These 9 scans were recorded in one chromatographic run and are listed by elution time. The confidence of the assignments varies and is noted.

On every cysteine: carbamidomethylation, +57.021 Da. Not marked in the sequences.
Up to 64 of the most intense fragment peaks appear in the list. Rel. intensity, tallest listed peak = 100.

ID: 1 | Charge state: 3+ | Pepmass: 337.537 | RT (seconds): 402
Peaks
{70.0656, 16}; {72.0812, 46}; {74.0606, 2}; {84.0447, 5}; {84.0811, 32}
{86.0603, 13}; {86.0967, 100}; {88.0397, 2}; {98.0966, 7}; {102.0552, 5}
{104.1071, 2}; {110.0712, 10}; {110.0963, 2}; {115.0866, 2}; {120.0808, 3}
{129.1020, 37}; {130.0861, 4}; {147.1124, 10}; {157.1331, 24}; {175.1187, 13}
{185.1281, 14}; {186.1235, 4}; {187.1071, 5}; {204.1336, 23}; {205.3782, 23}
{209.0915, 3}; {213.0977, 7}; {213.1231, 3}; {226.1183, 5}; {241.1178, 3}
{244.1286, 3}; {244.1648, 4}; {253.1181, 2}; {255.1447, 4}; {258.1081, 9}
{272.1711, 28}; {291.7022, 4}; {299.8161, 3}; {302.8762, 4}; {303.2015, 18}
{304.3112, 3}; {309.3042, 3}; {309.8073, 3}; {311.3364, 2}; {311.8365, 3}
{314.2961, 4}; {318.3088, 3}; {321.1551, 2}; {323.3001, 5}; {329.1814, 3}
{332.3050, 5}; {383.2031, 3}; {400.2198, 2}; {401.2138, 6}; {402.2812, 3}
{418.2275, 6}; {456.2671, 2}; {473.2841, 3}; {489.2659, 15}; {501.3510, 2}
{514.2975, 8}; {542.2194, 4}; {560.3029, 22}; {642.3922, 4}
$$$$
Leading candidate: (+26)-VDKKIEPR - tentative, 50%
Annotation:
m/z 70.0656: immonium P
m/z 72.0812: immonium V
m/z 84.0447: immonium E-H2O
m/z 84.0811: immonium K-NH3
m/z 86.0967: immonium L/I
m/z 88.0397: immonium D
m/z 98.0966: a1
m/z 102.0552: immonium E
m/z 175.1187: y1
m/z 213.1231: a2
m/z 241.1178: b2
m/z 255.1447: y2-NH3
m/z 272.1711: y2
m/z 383.2031: y3-H2O
m/z 401.2138: y3
m/z 514.2975: y4
m/z 642.3922: y5

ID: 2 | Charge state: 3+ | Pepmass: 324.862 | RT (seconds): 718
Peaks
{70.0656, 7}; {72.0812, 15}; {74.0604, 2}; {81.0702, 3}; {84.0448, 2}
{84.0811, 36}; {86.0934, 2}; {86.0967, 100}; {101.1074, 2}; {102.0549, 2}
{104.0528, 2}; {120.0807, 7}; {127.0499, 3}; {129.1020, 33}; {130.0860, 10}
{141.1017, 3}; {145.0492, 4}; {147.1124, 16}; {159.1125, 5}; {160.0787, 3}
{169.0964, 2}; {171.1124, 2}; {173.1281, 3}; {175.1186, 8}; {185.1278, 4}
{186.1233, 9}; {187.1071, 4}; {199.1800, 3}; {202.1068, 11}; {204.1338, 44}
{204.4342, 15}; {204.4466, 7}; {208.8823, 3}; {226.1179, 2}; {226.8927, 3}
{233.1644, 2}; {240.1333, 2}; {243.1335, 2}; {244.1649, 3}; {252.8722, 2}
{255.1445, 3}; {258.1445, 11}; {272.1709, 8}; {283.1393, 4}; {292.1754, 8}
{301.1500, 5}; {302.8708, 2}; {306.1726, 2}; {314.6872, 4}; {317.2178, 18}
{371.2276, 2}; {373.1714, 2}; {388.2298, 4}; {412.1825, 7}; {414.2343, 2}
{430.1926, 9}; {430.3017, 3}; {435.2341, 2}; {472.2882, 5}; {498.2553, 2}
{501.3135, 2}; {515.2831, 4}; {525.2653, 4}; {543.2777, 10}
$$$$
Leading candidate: GDKELLIGK - good, 90%
Formula: C43H77N11O14
Monoisotopic mass: 971.5651 Da
Intensity explained: 69%
Order taken from the database: G1-K3
Annotation:
m/z 74.0604: y1²⁺
m/z 84.0448: immonium E-H2O
m/z 84.0811: immonium K-NH3
m/z 86.0967: immonium L/I
m/z 101.1074: immonium K
m/z 102.0549: immonium E
m/z 129.1020: y1-H2O
m/z 130.0860: y1-NH3
m/z 147.1124: y1
m/z 159.1125: y3²⁺
m/z 171.1124: int IG
m/z 186.1233: y2-H2O
m/z 187.1071: y2-NH3
m/z 204.1338: y2
m/z 240.1333: int KE-H2O
m/z 243.1335: int EL
m/z 258.1445: int KE
m/z 283.1393: b3-H2O
m/z 301.1500: b3
m/z 317.2178: y3
m/z 371.2276: int KEL
m/z 373.1714: int DKE
m/z 412.1825: b4-H2O
m/z 430.1926: b4
m/z 430.3017: y4
m/z 515.2831: a5
m/z 525.2653: b5-H2O
m/z 543.2777: b5

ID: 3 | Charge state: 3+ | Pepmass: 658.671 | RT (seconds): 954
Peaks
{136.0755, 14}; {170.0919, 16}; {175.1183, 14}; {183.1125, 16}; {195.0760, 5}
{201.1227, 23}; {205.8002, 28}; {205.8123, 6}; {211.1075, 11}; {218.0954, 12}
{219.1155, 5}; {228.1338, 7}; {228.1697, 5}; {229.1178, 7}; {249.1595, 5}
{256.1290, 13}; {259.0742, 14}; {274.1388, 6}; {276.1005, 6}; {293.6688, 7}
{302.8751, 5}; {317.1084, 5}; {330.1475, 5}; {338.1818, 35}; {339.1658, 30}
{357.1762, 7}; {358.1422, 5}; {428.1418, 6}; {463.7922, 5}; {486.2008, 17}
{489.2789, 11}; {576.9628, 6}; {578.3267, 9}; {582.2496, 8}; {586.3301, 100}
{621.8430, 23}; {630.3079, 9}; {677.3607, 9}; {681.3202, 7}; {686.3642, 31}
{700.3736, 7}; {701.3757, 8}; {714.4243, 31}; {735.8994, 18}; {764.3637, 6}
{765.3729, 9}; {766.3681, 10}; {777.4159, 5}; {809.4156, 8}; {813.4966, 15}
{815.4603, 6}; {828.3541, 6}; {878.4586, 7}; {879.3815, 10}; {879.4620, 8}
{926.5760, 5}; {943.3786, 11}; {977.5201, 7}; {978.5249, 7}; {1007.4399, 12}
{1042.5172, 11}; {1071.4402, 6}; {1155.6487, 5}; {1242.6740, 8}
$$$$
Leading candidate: AATASPGAGRM(ox)DGKPRTSPK with an M+2 precursor - tentative, 45%; AATASP(ox)GAGRMDGKPRTSPK with an M+2 precursor - speculative, 15%
Localization is not certain.
Annotation, assuming the first:
m/z 576.9628: y17³⁺
m/z 813.4966: y7

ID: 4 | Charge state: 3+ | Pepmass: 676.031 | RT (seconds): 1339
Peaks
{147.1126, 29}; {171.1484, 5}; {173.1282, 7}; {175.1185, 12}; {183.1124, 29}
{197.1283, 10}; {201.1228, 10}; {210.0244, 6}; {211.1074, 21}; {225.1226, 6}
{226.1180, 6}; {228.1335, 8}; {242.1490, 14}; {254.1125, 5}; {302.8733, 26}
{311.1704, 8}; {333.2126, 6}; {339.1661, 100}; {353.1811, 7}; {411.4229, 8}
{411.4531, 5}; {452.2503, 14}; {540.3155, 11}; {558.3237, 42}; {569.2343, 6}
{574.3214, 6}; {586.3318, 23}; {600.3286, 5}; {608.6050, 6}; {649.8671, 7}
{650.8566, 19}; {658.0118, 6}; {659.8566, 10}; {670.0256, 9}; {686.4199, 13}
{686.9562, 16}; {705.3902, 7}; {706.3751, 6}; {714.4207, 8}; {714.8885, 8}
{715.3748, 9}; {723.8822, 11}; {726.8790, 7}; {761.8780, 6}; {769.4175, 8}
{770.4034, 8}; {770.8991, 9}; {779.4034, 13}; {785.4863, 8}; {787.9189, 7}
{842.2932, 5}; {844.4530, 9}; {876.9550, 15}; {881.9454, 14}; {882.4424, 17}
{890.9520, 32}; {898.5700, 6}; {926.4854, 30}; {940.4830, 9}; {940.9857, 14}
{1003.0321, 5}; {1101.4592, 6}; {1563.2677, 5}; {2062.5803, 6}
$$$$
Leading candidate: QVQLQ(deam)QSDAELVKPGASVK - tentative, 60%; QVQLQQ(deam)SDAELVKPGASVK - speculative, 35%
Localization is not certain.
Annotation, assuming the first:
m/z 147.1126: y1
m/z 211.1074: b2-NH3
m/z 226.1180: int PGA
m/z 228.1335: b2
m/z 242.1490: int QL
m/z 333.2126: y3
m/z 339.1661: b3-NH3
m/z 452.2503: b4-NH3
m/z 540.3155: y6-H2O
m/z 558.3237: y6
m/z 650.8566: y13²⁺
m/z 670.0256: precursor-H2O³⁺
m/z 686.4199: y7
m/z 706.3751: y14-NH3²⁺
m/z 714.8885: y14²⁺
m/z 770.4034: y15-H2O²⁺
m/z 770.8991: y15-NH3²⁺
m/z 779.4034: y15²⁺
m/z 785.4863: y8
m/z 881.9454: b17-H2O²⁺
m/z 882.4424: b17-NH3²⁺
m/z 890.9520: b17²⁺
m/z 898.5700: y9
m/z 940.4830: b18²⁺
m/z 940.9857: b18²⁺ M+1

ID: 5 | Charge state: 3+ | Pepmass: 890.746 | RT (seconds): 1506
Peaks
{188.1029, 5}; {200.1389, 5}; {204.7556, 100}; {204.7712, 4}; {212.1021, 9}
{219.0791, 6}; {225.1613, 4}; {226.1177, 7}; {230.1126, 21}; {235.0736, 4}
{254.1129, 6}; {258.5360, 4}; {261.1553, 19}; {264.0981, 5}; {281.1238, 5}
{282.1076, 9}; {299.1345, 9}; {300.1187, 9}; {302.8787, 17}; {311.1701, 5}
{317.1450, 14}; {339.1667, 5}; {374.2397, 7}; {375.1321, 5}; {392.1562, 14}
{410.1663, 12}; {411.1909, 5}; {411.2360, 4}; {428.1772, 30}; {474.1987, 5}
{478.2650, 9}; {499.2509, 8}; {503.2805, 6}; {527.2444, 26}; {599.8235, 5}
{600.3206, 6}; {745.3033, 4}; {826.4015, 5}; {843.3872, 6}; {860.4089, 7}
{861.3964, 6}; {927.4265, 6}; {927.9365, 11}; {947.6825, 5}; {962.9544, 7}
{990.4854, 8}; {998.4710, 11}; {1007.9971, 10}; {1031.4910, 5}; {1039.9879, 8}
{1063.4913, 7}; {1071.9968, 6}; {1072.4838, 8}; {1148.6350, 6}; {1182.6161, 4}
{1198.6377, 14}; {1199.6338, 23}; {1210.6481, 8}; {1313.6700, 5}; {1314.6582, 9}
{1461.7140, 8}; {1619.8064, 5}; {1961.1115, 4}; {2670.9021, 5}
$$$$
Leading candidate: QSTQVMAASM(ox)SAFDPLKN(deam)QDEINK - tentative, 55%; QSTQVMAASM(ox)SAFDPLKNQ(deam)DEINK - speculative, 35%
Localization is not certain.
Annotation, assuming the first:
m/z 188.1029: a2
m/z 212.1021: int AAS-H2O
m/z 230.1126: int AAS
m/z 261.1553: y2
m/z 299.1345: b3-H2O
m/z 300.1187: b3-NH3
m/z 317.1450: b3
m/z 374.2397: y3
m/z 428.1772: b4-NH3
m/z 503.2805: y4
m/z 527.2444: b5-NH3
m/z 600.3206: y10²⁺
m/z 843.3872: y7-H2O
m/z 861.3964: y7
m/z 927.4265: y16²⁺
m/z 927.9365: y16²⁺ M+1
m/z 962.9544: b18²⁺
m/z 998.4710: y18²⁺
m/z 1182.6161: y10-NH3
m/z 1199.6338: y10
m/z 1314.6582: y11
m/z 1461.7140: y12
m/z 1619.8064: y14

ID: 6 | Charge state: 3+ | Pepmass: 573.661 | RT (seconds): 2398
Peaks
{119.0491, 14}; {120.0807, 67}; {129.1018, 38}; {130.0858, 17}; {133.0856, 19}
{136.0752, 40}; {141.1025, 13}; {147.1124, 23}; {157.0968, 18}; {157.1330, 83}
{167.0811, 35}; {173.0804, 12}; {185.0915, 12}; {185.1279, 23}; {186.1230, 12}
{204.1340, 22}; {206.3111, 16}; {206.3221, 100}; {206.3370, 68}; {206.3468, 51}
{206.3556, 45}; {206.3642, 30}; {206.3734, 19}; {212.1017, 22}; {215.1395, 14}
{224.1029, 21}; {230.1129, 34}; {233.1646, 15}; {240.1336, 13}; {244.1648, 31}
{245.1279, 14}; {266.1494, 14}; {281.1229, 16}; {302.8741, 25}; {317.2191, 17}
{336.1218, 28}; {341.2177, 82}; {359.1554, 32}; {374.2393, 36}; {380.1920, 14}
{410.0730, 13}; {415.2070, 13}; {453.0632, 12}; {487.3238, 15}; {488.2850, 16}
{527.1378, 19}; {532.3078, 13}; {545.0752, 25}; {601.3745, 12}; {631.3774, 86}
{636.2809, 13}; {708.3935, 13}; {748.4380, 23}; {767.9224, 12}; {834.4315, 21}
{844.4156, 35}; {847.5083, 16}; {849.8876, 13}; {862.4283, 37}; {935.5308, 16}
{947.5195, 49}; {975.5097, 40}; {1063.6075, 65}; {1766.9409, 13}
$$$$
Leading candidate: not identified

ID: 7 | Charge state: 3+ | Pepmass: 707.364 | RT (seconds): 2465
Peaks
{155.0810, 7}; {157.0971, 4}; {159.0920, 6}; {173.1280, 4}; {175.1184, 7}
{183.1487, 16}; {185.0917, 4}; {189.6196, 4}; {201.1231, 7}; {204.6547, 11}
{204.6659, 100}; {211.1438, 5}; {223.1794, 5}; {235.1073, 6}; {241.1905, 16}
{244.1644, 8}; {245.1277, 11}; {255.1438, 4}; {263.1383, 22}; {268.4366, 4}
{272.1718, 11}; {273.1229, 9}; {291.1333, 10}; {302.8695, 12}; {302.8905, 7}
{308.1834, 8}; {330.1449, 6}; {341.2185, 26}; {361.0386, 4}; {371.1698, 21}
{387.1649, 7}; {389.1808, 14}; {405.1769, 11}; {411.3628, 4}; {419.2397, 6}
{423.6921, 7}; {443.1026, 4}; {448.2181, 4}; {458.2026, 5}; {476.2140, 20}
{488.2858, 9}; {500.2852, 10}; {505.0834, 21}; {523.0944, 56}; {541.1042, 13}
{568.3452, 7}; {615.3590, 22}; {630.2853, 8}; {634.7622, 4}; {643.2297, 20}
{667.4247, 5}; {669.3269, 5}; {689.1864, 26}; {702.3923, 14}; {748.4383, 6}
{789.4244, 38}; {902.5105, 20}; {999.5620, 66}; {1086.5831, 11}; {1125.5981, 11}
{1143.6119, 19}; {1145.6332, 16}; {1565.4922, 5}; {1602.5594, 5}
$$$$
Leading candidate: (ac)-TFGGAPGFSLGSPLSSPVFPR - fair, 80%
Annotation:
m/z 155.0810: int PG
m/z 157.0971: int SP-CO
m/z 173.1280: int SL-CO
m/z 175.1184: y1
m/z 183.1487: int PL-CO
m/z 185.0917: int SP
m/z 201.1231: int SL
m/z 211.1438: int PL
m/z 235.1073: int FS
m/z 245.1277: int FP
m/z 255.1438: y2-NH3
m/z 263.1383: a2
m/z 272.1718: y2
m/z 273.1229: b2-H2O
m/z 291.1333: b2
m/z 308.1834: y5²⁺
m/z 330.1449: b3-H2O
m/z 387.1649: b4-H2O
m/z 389.1808: int PGFS
m/z 405.1769: b4
m/z 419.2397: y3
m/z 448.2181: a5
m/z 458.2026: b5-H2O
m/z 476.2140: b5
m/z 500.2852: y9²⁺
m/z 615.3590: y5
m/z 630.2853: b7
m/z 702.3923: y6
m/z 789.4244: y7
m/z 902.5105: y8
m/z 999.5620: y9
m/z 1086.5831: y10
m/z 1125.5981: y11-H2O
m/z 1143.6119: y11

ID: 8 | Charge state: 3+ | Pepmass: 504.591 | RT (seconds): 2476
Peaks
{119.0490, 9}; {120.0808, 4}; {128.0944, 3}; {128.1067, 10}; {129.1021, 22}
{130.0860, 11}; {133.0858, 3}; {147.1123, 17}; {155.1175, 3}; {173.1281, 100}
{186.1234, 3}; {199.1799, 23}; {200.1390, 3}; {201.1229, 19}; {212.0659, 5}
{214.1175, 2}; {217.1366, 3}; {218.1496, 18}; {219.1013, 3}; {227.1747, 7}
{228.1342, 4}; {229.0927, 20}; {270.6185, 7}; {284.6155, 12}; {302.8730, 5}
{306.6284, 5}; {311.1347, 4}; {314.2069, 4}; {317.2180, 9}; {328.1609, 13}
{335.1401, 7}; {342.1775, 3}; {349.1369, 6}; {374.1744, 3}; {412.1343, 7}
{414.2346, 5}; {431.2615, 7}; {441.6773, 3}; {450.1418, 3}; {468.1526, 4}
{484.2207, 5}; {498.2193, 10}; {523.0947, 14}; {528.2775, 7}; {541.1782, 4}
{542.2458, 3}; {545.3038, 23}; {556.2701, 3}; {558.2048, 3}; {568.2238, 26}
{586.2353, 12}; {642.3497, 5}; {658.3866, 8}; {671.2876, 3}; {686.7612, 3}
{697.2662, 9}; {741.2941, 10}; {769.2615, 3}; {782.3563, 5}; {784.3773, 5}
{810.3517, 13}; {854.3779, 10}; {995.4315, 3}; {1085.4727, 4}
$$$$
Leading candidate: AQEAQKHKENEAK with an M+1 precursor - speculative, 25%
Annotation:
m/z 129.1021: y1-H2O
m/z 130.0860: y1-NH3
m/z 147.1123: y1
m/z 200.1390: y2-H2O
m/z 201.1229: y2-NH3
m/z 218.1496: y2
m/z 311.1347: b3-H2O

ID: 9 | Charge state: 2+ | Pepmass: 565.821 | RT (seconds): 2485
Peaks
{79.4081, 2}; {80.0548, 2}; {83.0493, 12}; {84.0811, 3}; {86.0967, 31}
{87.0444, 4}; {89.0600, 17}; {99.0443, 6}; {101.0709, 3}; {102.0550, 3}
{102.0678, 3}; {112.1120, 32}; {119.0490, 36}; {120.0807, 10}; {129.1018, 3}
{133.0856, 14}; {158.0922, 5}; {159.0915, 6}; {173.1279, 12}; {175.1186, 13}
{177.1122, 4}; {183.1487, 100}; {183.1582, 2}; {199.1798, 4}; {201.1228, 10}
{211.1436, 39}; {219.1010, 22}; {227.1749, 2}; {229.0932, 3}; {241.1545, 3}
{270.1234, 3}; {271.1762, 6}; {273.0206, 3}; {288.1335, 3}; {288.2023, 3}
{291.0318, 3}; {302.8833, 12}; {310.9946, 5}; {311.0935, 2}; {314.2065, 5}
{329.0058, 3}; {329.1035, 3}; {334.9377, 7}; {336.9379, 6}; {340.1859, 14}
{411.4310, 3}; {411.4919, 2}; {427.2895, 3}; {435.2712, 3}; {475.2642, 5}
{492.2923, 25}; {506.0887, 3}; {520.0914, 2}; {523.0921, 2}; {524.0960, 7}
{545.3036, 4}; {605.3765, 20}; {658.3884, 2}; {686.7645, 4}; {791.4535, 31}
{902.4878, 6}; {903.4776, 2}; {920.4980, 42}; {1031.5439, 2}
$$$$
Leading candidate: (+26)-ALEWLGFIR - fair, 80%
Annotation:
m/z 86.0967: immonium L/I
m/z 102.0550: immonium E
m/z 120.0807: immonium F
m/z 158.0922: y1-NH3
m/z 159.0915: immonium W
m/z 175.1186: y1
m/z 183.1487: a2
m/z 211.1436: b2
m/z 271.1762: y2-NH3
m/z 288.2023: y2
m/z 340.1859: b3
m/z 435.2712: y3
m/z 475.2642: y4-NH3
m/z 492.2923: y4
m/z 605.3765: y5
m/z 791.4535: y6
m/z 902.4878: y7-H2O
m/z 903.4776: y7-NH3
m/z 920.4980: y7

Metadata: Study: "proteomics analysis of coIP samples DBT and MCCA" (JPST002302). Organism(s): Mus musculus. Recorded for this sample: treatment: IgG control pull-down. Protease: trypsin. Fragmentation: HCD; instrument: Q Exactive.